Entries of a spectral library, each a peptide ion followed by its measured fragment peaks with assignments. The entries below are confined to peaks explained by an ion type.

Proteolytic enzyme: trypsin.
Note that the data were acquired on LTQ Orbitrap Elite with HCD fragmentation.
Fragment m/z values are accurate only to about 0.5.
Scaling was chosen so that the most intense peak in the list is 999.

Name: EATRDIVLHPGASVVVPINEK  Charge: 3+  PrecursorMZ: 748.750
BEGIN PEAKS
373.3:73 (y3-NH3)
390.2:137 (y3)
518.5:642 (b9²⁺)
566.8:110 (b10²⁺)
600.4:618 (y5)
601.4:143 (y5+i)
605.5:999 (y12²⁺)
631.0:285 (b12²⁺)
674.1:268 (y13²⁺)
699.5:206 (y6)
700.3:83 (y6+i)
715.1:358 (b14-H2O²⁺)
724.2:329 (b14²⁺)
730.4:155 (y14²⁺)
742.8:420 (p-H2O³⁺)
773.7:484 (b15²⁺)
785.4:82 (b7)
798.6:175 (y7)
799.6:95 (y7+i)
813.9:72 (b16-H2O²⁺)
823.2:593 (b16²⁺)
898.6:529 (b8)
899.6:202 (b8+i)
928.3:172 (b18²⁺)
984.6:122 (y9)
985.3:112 (b19²⁺)
1007.7:87 (a9)
1035.6:831 (b9)
1036.6:348 (b9+i)
1209.8:306 (y12)
1210.8:190 (y12+i)
END PEAKS
Confidence: confident, 99%

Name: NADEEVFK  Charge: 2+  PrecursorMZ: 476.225
BEGIN PEAKS
129.1:621 (y1-H2O)
147.0:718 (y1)
158.0:999 (a2)
186.1:317 (b2)
276.2:263 (y2-H2O)
294.2:799 (y2)
393.3:301 (y3)
467.3:503 (p-H2O²⁺)
522.3:190 (y4)
651.4:424 (y5)
766.4:982 (y6)
767.3:365 (y6+i)
837.5:452 (y7)
END PEAKS
Confidence: confident, 99%

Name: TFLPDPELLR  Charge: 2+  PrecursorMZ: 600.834
BEGIN PEAKS
175.1:143 (y1)
221.1:674 (a2)
249.1:970 (b2)
288.2:77 (y2)
314.2:74 (y5²⁺)
362.2:99 (b3)
401.3:147 (y3)
420.3:350 (y7²⁺)
476.9:232 (y8²⁺)
530.4:774 (y4)
531.4:315 (y4+i)
627.4:793 (y5)
628.4:216 (y5+i)
653.3:52 (b6-H2O)
742.4:68 (y6)
800.4:68 (b7)
839.6:999 (y7)
840.6:372 (y7+i)
952.6:152 (y8)
953.6:115 (y8+i)
END PEAKS
Confidence: confident, 99%

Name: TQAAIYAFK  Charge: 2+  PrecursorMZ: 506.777
BEGIN PEAKS
120.1:96 (immonium F)
129.1:209 (y1-H2O)
136.0:55 (immonium Y)
147.1:173 (y1)
202.2:65 (a2)
212.1:85 (b2-H2O)
213.2:113 (b2-NH3)
230.1:637 (b2)
277.2:67 (y2-NH3)
283.2:62 (b3-H2O)
294.1:358 (y2)
301.1:158 (b3)
348.2:87 (y3-NH3)
365.2:179 (y3)
366.2:51 (y3+i)
497.6:101 (p-H2O²⁺)
528.3:261 (y4)
529.3:103 (y4+i)
641.4:160 (y5)
642.3:63 (y5+i)
712.4:311 (y6)
713.5:69 (y6+i)
783.5:999 (y7)
784.5:460 (y7+i)
END PEAKS
Confidence: confident, 99%

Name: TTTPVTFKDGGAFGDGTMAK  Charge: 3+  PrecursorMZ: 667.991
BEGIN PEAKS
175.1:97 (a2 or y3²⁺)
185.1:235 (b2-H2O)
203.1:92 (b2)
218.1:39 (y2)
286.1:203 (b3-H2O)
507.3:74 (y5)
567.1:344 (y17³⁺)
600.9:221 (y18³⁺)
622.5:72 (y6)
679.3:141 (y7)
680.3:39 (y7+i)
701.5:74 (y14²⁺)
752.1:414 (y15²⁺)
801.7:191 (y16²⁺)
826.4:111 (y8)
850.2:999 (y17²⁺)
900.7:336 (y18²⁺)
1011.6:67 (y11)
1126.5:116 (y12)
1127.5:47 (y12+i)
1254.7:37 (y13)
1255.7:35 (y13+i)
END PEAKS
Confidence: confident, 99%